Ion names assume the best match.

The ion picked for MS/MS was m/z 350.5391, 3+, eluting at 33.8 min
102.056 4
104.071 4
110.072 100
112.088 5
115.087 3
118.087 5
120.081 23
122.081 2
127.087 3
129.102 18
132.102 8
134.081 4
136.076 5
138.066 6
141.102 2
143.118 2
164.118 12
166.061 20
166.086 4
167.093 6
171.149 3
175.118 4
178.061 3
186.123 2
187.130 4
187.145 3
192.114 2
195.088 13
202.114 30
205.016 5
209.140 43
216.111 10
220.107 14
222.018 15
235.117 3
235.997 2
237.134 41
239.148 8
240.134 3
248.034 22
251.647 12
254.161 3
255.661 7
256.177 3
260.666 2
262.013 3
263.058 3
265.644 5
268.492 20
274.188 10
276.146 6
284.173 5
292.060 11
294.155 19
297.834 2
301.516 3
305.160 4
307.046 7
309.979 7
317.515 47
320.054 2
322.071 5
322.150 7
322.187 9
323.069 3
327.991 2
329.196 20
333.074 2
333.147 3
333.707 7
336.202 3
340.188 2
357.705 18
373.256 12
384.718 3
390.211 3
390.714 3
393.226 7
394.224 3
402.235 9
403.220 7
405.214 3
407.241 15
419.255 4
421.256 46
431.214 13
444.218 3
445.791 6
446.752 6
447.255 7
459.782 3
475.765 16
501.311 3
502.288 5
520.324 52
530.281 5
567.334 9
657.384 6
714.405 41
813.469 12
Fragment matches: {"166.086": "y1", "322.187": "y2", "421.256": "y3", "520.324": "y4", "260.666": "y4 2+", "657.384": "y5", "329.196": "y5 2+", "714.405": "y6", "357.705": "y6 2+", "813.469": "y7", "407.241": "y7 2+", "475.765": "y8 2+", "317.515": "y8 3+", "237.134": "b2", "336.202": "b3", "393.226": "b4", "530.281": "b5", "265.644": "b5 2+", "305.160": "y2-NH3", "209.140": "a2", "502.288": "a5", "167.093": "int. GH-CO", "195.088": "int. GH", "256.177": "int. VR", "294.155": "int. HVG", "431.214": "int. HVGH", "110.072": "H immonium", "112.088": "R-NH3 immonium", "120.081": "F immonium"}
Proposed peptide: VHVGHVVRF
Confidence in the match: 99%
Formula: C49H76N16O10 | Monoisotopic mass: 1048.5930 Da | Error: +2.3 ppm | Backbone bonds with an ion: 8 of 8 | Source protein: Kanadaptin (SLC4A1AP, Q9BWU0) | Location: 203-211 | Organism: Homo sapiens | Precursor neutral mass: 1048.595 Da | Residues whose order the peaks leave open: none

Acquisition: The sample was prepared from Homo sapiens. Sample details: strain: HCC1937; material: cells; extract: HLA class I bound peptides (immunoprecipitation); method: Q Exactive. Fragmentation was carried out by HCD.